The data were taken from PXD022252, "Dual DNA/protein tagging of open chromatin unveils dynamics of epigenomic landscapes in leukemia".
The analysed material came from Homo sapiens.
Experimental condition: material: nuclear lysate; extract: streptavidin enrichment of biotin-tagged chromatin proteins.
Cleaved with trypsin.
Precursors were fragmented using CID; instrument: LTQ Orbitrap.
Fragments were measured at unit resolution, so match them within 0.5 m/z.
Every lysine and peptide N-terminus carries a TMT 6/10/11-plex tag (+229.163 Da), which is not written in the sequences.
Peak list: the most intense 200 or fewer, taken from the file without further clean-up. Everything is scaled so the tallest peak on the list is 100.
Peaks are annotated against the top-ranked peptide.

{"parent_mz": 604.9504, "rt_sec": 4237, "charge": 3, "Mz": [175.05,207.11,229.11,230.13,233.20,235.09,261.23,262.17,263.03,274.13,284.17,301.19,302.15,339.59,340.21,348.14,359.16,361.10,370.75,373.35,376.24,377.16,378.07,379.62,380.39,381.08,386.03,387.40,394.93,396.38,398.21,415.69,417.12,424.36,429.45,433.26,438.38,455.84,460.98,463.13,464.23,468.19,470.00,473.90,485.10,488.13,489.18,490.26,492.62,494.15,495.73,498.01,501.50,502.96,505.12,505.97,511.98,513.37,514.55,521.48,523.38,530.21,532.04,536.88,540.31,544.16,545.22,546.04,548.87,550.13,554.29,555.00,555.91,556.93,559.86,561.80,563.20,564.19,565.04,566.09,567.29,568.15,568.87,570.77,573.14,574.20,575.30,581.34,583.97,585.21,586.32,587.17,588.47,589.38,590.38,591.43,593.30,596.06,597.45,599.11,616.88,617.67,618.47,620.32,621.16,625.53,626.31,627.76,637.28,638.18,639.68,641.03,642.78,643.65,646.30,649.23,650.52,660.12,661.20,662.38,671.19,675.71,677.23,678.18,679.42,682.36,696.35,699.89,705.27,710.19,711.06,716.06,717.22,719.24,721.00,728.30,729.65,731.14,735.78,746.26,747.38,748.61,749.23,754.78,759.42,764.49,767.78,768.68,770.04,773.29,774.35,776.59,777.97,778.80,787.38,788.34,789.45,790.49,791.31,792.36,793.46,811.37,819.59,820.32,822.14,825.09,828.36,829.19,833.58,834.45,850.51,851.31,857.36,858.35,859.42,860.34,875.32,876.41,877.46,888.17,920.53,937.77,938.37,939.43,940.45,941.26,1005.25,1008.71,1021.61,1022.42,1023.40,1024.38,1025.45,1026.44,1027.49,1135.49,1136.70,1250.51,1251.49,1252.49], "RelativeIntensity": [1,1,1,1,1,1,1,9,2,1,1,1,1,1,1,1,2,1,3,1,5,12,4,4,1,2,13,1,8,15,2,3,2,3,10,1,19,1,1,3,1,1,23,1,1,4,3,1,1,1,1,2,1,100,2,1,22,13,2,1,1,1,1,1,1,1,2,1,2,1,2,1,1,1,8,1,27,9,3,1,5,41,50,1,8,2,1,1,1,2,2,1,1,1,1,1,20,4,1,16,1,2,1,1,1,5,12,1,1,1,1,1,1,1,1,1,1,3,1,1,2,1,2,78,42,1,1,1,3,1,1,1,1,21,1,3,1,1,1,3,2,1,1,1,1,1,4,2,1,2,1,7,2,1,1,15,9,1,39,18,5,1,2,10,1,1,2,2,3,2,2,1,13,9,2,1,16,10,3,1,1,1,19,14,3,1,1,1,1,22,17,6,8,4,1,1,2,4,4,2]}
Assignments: 262.17 y2; 377.16 y3; 563.20 y4; 678.18 y5; 791.31 y6; 396.38 y6²⁺; 938.37 y7; 470.00 y7²⁺; 1025.45 y8; 513.37 y8²⁺; 488.13 b2; 788.34 b4; 875.32 b5; 438.38 b5²⁺; 1022.42 b6; 511.98 b6²⁺; 568.15 b7²⁺; 1250.51 b8; 820.32 b11²⁺; 545.22 y4-H2O; 660.12 y5-H2O; 585.21 b3-NH3; 857.36 b5-H2O; 502.96 b6-H2O²⁺; 599.11 prec-H2O³⁺; 378.07 y3 13C; 564.19 y4 13C; 661.20 y5-H2O 13C; 789.45 b4 13C; 792.36 y6 13C; 876.41 b5 13C; 939.43 y7 13C; 1023.40 b6 13C; 1026.44 y8 13C; 1251.49 b8 13C
Peptide call: EENWSFLDWDSR
How sure: high, 99%
Also possible: n/a
Mods: only the fixed ones; Chemical formula: C79[13C]4H114N19[15N]O26; Calculated monoisotopic mass: 1811.8318 Da; Matched intensity: 60%; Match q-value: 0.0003; Observed mass: 1811.829 Da